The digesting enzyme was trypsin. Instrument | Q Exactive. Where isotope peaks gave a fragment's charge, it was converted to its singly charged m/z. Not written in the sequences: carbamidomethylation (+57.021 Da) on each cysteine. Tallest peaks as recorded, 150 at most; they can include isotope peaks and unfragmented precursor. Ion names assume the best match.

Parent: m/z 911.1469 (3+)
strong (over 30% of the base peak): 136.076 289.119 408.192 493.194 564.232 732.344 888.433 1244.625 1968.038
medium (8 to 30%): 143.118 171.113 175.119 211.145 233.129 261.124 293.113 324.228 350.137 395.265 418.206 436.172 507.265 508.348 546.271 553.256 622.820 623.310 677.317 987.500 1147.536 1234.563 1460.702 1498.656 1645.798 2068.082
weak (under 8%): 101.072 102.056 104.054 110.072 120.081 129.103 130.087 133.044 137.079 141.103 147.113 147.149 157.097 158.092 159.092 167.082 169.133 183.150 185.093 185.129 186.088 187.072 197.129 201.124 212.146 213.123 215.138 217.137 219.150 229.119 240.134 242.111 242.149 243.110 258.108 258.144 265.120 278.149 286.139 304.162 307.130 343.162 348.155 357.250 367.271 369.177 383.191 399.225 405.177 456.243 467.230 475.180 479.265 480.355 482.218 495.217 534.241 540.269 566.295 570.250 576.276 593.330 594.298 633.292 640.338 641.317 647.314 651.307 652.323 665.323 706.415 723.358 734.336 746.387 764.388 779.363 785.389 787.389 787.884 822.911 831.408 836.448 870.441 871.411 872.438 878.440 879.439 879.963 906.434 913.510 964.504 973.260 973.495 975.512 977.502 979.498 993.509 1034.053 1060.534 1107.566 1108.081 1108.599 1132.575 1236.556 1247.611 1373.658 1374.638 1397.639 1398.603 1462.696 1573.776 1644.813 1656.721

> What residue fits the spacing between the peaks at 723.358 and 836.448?
The step is 113.090; leucine or isoleucine (L/I) has residue mass 113.084 and matches it.

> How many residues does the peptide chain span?
Its length is 25 residues.

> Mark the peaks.
102.056 -> imm. E, 110.072 -> imm. H, 120.081 -> imm. F, 133.044 -> imm. C(cam), 136.076 -> imm. Y, 137.079 -> imm. Y isotope, 143.118 -> a2, 158.092 -> y1-NH3, 171.113 -> b2, 175.119 -> y1, 240.134 -> b3-H2O, 242.149 -> int. AVA, 258.144 -> b3, 324.228 -> int. PLI, 348.155 -> int. SPY, 395.265 -> int. PLIA, 408.192 -> int. PYF, 482.218 -> y3, 508.348 -> int. PLIAL, 553.256 -> y4, 622.820 -> y11²⁺, 647.314 -> b6-H2O, 652.323 -> y5, 665.323 -> b6, 723.358 -> y6, 746.387 -> b7-H2O, 764.388 -> b7, 787.389 -> y14²⁺, 787.884 -> y14²⁺ isotope, 822.911 -> y15²⁺, 836.448 -> y7, 870.441 -> y16-H2O²⁺, 879.439 -> y16²⁺, 973.495 -> y8, 975.512 -> y18-H2O²⁺, 1034.053 -> y19²⁺, 1060.534 -> y9, 1107.566 -> y20²⁺, 1244.625 -> y11, 1373.658 -> y12, 1460.702 -> y13, 1573.776 -> y14, 1644.813 -> y15, 1968.038 -> y18

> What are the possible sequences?
1. GLSPYFVPLIALSEPSSHLAVACFR | very high

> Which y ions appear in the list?
y1, y3, y4, y5, y6, y7, y8, y9, y11, y12, y13, y14, y15, y16, y18, y19 and y20.

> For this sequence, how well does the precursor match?
The calculated m/z comes out at 911.1474, for an error of -0.5 ppm.

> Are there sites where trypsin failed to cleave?
None present.